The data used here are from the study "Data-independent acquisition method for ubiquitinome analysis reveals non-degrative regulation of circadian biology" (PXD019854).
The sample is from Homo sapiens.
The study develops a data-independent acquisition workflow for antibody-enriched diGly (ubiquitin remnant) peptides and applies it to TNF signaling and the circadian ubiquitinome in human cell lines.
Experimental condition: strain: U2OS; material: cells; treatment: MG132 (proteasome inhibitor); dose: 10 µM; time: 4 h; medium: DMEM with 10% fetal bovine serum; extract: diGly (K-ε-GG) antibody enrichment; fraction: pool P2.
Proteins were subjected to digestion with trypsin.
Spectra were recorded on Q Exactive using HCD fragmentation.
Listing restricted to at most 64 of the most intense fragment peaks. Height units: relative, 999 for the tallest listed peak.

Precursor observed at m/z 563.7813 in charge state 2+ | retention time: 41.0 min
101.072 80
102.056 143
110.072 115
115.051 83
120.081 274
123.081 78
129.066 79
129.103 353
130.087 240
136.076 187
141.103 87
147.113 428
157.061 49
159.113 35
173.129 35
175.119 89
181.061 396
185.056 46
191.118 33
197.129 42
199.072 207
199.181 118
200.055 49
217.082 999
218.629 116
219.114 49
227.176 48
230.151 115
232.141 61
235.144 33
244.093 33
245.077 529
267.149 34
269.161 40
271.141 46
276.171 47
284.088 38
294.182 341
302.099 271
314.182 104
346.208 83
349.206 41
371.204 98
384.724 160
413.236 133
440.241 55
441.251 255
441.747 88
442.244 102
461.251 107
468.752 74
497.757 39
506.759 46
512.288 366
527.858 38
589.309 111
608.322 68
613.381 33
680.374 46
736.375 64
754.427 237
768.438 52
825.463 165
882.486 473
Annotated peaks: a2 = 217.082; b2 = 245.077; y7 = 882.486; y1 = 147.113; y4 = 512.288; y1-H2O = 129.103; y2 = 294.182; immonium F = 120.081; b3 = 302.099; y3 = 441.251; y1-NH3 = 130.087; y5 = 754.427; y6 = 825.463; immonium E = 102.056; y6++ = 413.236; int(K(+114.04)AF) = 461.251; int(AK(+114.04)) = 314.182; int(GAK(+114.04)A) = 442.244; int(GAK(+114.04)) = 371.204; y7++ = 441.747; int(GA-CO) = 101.072; int(GA) = 129.066; int(K(+114.04)AFF) = 608.322; int(AF) = 219.114; y2-H2O = 276.171; y8-NH3++ = 497.757; b3-H2O = 284.088; int(AF-CO) = 191.118
Matches:
  DEGAK(+114.04)AFFK, probability 99%
Error: +2.3 ppm | Matched intensity: 68% | Cleavages seen: 7 of 8 | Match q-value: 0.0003 | Protein: ADP/ATP translocase 1 (SLC25A4, P12235) | Residues: 264-272 | Organism: Homo sapiens | Order not shown by the fragments: D1-E2